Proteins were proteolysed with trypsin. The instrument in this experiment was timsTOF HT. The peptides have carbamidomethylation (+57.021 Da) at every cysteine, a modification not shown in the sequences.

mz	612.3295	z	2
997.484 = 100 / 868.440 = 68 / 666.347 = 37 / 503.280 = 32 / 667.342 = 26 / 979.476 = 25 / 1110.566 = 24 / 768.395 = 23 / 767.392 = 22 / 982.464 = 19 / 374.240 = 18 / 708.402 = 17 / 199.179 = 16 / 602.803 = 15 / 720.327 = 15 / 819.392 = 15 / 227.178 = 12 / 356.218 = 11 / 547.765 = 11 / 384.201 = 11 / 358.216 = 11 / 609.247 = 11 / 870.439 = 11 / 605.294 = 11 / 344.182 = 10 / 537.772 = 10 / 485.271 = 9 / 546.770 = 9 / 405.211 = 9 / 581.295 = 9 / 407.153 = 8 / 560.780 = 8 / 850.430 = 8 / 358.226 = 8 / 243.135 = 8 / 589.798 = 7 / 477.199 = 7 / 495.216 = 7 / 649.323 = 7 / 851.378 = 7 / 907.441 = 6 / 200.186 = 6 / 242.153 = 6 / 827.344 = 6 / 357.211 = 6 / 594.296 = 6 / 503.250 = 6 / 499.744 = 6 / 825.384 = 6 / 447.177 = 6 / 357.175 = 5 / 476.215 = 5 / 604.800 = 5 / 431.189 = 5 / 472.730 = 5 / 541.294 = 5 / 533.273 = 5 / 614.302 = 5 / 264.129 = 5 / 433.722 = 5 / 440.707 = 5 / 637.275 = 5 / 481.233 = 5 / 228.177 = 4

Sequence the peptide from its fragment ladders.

Charge 2+ and m/z 612.3295 put the neutral mass of the precursor at 1222.644 Da.

y ladder, read from the C-terminal end, beginning with water plus a proton (19.018):
y? 374.240: +355.222 = a stretch that the mass alone does not identify
y? 503.280: +129.040 = E
y? 666.347: +163.067 = Y
y? 767.392: +101.045 = T
y? 868.440: +101.048 = T
y? 997.484: +129.044 = E
y? 1110.566: +113.082 = L/I
From the last y ion to the intact peptide (MH+): 113.09 = L/I

b ions read from the N-terminal end; the starting point is a proton (1.007):
b2 227.178: +226.171 = tentatively L/I + L/I
b3 356.218: +129.040 = E
b? 850.430: +494.212 = a stretch that the mass alone does not identify
Gap between the last b ion and the whole peptide (MH+, less water): 355.21 = a stretch that the mass alone does not identify

Together the steps give LLETTYE(355.222 Da), with each open stretch written as its mass. L stands for leucine or isoleucine, which have the same mass.

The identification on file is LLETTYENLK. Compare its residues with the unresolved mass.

355.222: NLK, 355.222 by calculation
Its calculated mass is 1222.645 Da, and the precursor gives 1222.644.

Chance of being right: 0.99
Identified fragments:
- y3, 374.240
- y4, 503.280
- y5, 666.347
- y6, 767.392
- y6^2+, 384.201
- y7, 868.440
- y8, 997.484
- y9, 1110.566
- b2, 227.178
- b3, 356.218
- b7, 850.430
- y3-NH3, 357.211
- y4-H2O, 485.271
- y5-NH3, 649.323
- y8-H2O, 979.476
- a2, 199.179
- internal LE, 243.135
- internal LET, 344.182
- internal ENL, 357.175
- internal YEN, 407.153